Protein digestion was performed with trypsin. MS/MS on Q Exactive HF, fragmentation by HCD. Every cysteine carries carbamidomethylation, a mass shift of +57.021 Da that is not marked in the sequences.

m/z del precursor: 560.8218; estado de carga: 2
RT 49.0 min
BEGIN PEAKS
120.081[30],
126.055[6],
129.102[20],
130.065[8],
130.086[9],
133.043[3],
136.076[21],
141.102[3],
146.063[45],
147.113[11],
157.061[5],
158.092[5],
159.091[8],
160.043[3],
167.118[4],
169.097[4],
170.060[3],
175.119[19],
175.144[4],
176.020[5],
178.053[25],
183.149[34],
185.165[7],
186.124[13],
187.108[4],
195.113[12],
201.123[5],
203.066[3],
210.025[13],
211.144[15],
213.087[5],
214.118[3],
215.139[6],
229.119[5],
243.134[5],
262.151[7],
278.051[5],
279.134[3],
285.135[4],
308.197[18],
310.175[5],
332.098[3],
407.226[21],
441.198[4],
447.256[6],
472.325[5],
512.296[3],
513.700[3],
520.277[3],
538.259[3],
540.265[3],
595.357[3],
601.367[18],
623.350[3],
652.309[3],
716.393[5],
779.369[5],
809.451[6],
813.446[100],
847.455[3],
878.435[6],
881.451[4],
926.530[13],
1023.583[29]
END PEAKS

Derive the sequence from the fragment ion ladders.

The neutral mass calculated from the precursor m/z 560.8218 and charge 2+ is 1119.629 Da.

y ions, from the C-terminus, starting at water plus a proton (19.018):
y1 175.119: +156.101 = R
y 472.325: +297.206 = residues left unassigned
y 601.367: +129.042 = E
y 716.393: +115.026 = D
y 813.446: +97.053 = P
y 926.530: +113.084 = L/I
y 1023.583: +97.053 = P
From the last y ion to the whole peptide (MH+): 97.05 = P

Take a proton (1.007) as the start and read the b series from the N-terminus:
b2 195.113: +194.106 = a gap consistent with P + P
b3 308.197: +113.084 = L/I
b5 520.277: +212.080 = perhaps D + P (order unknown)
b 847.455: +327.178 = residues left unassigned
Remainder from the last b ion to MH+ minus water: 255.17 = perhaps R + V (order unknown)

Between the cleavages of b 847.455 and y 472.325, by the precursor mass: 198.14 = a gap consistent with V + V
Between the cleavages of b 847.455 and y 175.119, by the precursor mass: 99.07 = V

These singly charged ions give only part of the sequence: PPLPDE[gap 198.14]VR. L stands for leucine or isoleucine, which have the same mass.

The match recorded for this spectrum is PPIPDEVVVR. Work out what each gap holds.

VV weighs 198.137, for the gap of 198.14.
Total: 1119.629 Da calculated, 1119.629 Da from the precursor.

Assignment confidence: confident, 99%
Explained peaks:
- y1, 175.119
- y4, 472.325
- y5, 601.367
- y6, 716.393
- y7, 813.446
- y7++, 407.226
- y8, 926.530
- y9, 1023.583
- y9++, 512.296
- b2, 195.113
- b3, 308.197
- b5, 520.277
- b8, 847.455
- y1-NH3, 158.092
- a2, 167.118
- int(PDEV), 441.198
- int(PDEVV), 540.265